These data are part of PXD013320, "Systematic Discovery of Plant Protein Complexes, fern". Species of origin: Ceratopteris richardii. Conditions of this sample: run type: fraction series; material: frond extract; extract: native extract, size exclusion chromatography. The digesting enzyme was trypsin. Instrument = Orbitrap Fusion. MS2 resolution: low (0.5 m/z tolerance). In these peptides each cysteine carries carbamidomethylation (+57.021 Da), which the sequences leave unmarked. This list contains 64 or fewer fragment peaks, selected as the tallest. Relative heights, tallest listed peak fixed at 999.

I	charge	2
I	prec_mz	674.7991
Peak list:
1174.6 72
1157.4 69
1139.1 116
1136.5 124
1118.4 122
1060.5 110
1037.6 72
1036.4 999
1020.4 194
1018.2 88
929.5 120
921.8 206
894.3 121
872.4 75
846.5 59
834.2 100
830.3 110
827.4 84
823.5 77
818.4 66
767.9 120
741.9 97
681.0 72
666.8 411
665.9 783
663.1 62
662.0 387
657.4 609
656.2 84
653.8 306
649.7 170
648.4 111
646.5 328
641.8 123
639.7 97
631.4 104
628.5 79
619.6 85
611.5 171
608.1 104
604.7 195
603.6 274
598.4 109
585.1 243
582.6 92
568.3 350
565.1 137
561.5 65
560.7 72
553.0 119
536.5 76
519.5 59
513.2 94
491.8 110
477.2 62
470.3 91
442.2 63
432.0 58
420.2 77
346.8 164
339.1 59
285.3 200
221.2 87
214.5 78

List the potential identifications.
AAAVDSNGNEMNR
Confidence: 99%

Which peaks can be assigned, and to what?
1036.4 (y9); 665.9 (parent-H2O++); 568.3 (y10++); 285.3 (a4); 611.5 (b7-H2O); 929.5 (b10); 1060.5 (b11); 834.2 (y7); 639.7 (y12++); 420.2 (y3); 1037.6 (y9 isotope); 1174.6 (b12); 1157.4 (b12-NH3)

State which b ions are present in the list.
b10, b11 and b12.

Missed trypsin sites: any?
The peptide contains none.